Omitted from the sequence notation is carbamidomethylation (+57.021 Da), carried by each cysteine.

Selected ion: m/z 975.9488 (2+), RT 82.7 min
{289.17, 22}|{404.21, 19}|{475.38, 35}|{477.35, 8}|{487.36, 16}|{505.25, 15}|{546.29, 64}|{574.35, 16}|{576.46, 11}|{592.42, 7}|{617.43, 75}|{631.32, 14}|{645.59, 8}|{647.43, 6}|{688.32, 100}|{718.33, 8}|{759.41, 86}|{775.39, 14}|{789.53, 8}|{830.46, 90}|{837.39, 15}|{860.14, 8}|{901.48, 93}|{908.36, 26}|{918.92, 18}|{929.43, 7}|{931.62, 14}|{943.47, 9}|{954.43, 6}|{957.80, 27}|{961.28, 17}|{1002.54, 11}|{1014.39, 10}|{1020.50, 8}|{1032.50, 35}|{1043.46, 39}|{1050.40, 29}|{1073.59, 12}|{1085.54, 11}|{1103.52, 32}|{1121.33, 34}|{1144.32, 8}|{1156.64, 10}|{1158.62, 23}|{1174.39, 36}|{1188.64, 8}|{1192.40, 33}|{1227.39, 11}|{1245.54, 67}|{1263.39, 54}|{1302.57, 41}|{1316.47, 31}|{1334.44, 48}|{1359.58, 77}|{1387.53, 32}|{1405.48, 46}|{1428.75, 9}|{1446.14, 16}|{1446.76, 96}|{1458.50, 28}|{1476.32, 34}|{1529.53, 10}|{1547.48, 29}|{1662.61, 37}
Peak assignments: y3 +GGR 289.17 | y4 +D 404.21 | y5 +A 475.38 | y6 +A 546.29 | y7 +A 617.43 | y8 +A 688.32 | y9 +A 759.41 | y10 +A 830.46 | y11 +A 901.48 | y13 +AA 1043.46 | y14 +D 1158.62 | y15 +S 1245.54 | y18 +GGS 1446.76 | y21^2+ +GGL 837.39 | y22^2+ +Y 918.92 | b6 505.25 | b11 908.36 | b13 +AA 1050.40 | b14 +A 1121.33 | b15 +A 1192.40 | b16 +A 1263.39 | b17 +A 1334.44 | b18 +A 1405.48 | b20 +AA 1547.48 | b21 +D 1662.61 | y12-18 954.43 | y15-18 1227.39 | b10-18 775.39 | b12-18 961.28 | b14-18 1103.52 | b15-18 1174.39 | b17-18 1316.47 | b18-18 1387.53 | b19-18 1458.50 | b20-18 1529.53 | a6 477.35
Possible peptides:
  GGYGGLGGSSDAAAAAAAAADGGR 0.98
Mods: none; Elemental formula: C78H123N27O32; Theoretical neutral mass: 1949.8827 Da; Error: +0.2 ppm; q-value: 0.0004; Protein: Major ampullate spidroin 3B variant 1 (MaSp3B1, A0A8X6WL15); Position in protein: 1440-1463; Species: Trichonephila clavipes; Order taken from the database: G4-L6, G7-S9, G22-R24

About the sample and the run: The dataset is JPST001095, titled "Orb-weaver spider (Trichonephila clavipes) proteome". The material is from Trichonephila clavipes. Sample conditions: material: dragline silk. Proteins were subjected to digestion with trypsin. MS/MS acquired on LTQ Orbitrap. The fragment scans are low resolution (about ±0.5 m/z).